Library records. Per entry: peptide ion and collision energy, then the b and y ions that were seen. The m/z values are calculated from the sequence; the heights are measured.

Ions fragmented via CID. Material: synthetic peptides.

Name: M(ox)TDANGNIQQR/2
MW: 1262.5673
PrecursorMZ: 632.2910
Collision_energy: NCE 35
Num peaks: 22
249.0903 154 b2
303.1775 346 y2
364.1173 250 b3
415.2174 38 y7^2
431.2361 999 y3
435.1544 211 b4
450.7359 19 y8^2
508.2494 38 y9^2
544.3202 327 y4
549.1973 230 b5
558.7733 38 y10^2
606.2188 173 b6
658.3631 192 y5
715.3846 653 y6
720.2617 58 b7
829.4275 500 y7
833.3458 211 b8
900.4646 288 y8
961.4044 96 b9
1015.4915 173 y9
1089.4629 115 b10
1116.5392 38 y10

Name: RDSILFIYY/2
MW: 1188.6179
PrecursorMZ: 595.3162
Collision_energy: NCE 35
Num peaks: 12
182.0812 50 y1
345.1445 679 y2
423.2476 190 b7^2
458.2286 100 y3
472.2514 30 b4
504.7793 629 b8^2
585.3355 100 b5
605.2970 30 y4
718.3810 20 y5
732.4039 210 b6
845.4880 999 b7
1008.5513 250 b8

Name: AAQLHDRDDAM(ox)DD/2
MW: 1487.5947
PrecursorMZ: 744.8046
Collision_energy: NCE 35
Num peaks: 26
271.1401 70 b3
384.2242 40 b4
396.1071 50 y3
454.2227 30 b8^2
467.1442 50 y4
511.7361 50 b9^2
521.2831 90 b5
547.2547 170 b10^2
553.1962 60 y9^2
582.1712 30 y5
609.7382 70 y10^2
620.7724 589 b11^2
636.3100 170 b6
673.7675 50 y11^2
678.2859 999 b12^2
697.1981 20 y6
709.2861 90 y12^2
792.4111 50 b7
853.2993 200 y7
907.4380 120 b8
968.3262 270 y8
1022.4650 230 b9
1093.5021 160 b10
1105.3851 330 y9
1218.4691 90 y10
1240.5375 10 b11

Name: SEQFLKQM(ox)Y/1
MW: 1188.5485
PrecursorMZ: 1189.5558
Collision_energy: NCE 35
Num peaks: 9
457.1751 631 y3
585.2701 973 y4
605.2930 79 b5
698.3542 210 y5
733.3879 421 b6
845.4226 131 y6
861.4465 657 b7
973.4811 368 y7
1008.4819 999 b8

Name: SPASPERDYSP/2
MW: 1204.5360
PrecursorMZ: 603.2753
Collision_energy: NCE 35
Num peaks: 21
185.0921 50 b2
256.1292 120 b3
343.1612 220 b4
366.1660 50 y3
420.6960 10 b8^2
432.1983 220 y7^2
475.7143 30 y8^2
481.1929 10 y4
502.2276 40 b9^2
511.2329 60 y9^2
545.7437 10 b10^2
559.7593 210 y10^2
569.2566 30 b6
637.2940 40 y5
725.3577 40 b7
766.3366 30 y6
840.3846 90 b8
863.3893 999 y7
950.4214 340 y8
1003.4479 10 b9
1021.4585 160 y9

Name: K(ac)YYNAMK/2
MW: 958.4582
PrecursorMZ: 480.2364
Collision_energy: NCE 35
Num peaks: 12
147.1128 40 y1
278.1533 60 y2
306.1448 559 b4^2
334.1761 250 b2
349.1904 70 y3
463.2333 160 y4
497.2395 70 b3
611.2824 20 b4
626.2966 999 y5
682.3195 90 b5
789.3600 170 y6
813.3600 80 b6

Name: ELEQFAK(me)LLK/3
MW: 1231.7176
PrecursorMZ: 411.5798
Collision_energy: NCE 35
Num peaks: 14
147.1128 20 y1
187.1441 20 y3^2
243.1339 20 b2
258.1994 300 y4^2
260.1969 170 y2
293.7180 240 y5^2
367.2522 829 y6^2
372.1765 10 b3
373.2809 210 y3
431.2815 999 y7^2
487.2713 150 b8^2
495.8028 839 y8^2
515.3915 20 y4
860.4512 20 b7

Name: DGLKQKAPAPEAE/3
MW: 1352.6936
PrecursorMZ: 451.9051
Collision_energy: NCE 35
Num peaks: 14
148.0604 150 y1
219.0975 120 y2
286.1397 10 b3
335.6978 10 b6^2
371.2163 20 b7^2
414.2347 10 b4
419.7427 20 b8^2
445.1929 70 y4
503.7876 30 b10^2
516.2300 10 y5
534.7878 20 y10^2
568.3090 589 b11^2
603.8275 999 b12^2
613.2828 20 y6